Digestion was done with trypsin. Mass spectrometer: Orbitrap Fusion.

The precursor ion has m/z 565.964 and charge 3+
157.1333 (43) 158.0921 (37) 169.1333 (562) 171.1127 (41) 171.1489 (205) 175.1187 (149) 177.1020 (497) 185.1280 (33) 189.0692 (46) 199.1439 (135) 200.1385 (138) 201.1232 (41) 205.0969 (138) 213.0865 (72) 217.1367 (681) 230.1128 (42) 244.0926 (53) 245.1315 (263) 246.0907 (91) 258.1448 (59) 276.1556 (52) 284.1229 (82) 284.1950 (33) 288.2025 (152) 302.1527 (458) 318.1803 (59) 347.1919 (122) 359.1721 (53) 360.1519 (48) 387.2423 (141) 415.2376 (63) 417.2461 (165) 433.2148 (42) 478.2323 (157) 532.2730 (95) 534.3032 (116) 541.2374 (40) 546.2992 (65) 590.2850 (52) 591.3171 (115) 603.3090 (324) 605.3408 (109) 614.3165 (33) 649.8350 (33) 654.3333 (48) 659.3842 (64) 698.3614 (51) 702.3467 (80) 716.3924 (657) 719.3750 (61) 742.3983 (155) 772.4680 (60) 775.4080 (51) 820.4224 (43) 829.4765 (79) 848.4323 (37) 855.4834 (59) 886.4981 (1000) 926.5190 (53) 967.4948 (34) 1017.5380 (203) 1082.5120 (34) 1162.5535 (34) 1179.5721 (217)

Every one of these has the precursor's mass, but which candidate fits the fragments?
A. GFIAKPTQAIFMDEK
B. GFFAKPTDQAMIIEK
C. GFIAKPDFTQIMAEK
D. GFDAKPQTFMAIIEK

C = GFIAKPDFTQIMAEK. Matching b and y ions: 7 for A, 4 for B, 13 for C and 3 for D.

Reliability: 99%
Ion assignments: 177.1020 a2, 205.0969 b2, 258.1448 y2-H2O, 276.1556 y2, 318.1803 b3, 347.1919 y3, 360.1519 internal PDF, 478.2323 y4, 590.2850 y10++, 591.3171 y5, 654.3333 y11++, 702.3467 y6-NH3, 719.3750 y6, 820.4224 y7, 967.4948 y8, 1082.5120 y9, 1162.5535 y10-NH3, 1179.5721 y10
Probably co-isolated: IMGIIADELR [z=2] - 175.1187 y1, 245.1315 b2, 288.2025 y2, 302.1527 b3, 415.2376 b4, 417.2461 y3, 532.2730 y4, 603.3090 y5, 716.3924 y6, 829.4765 y7, 886.4981 y8, 1017.5380 y9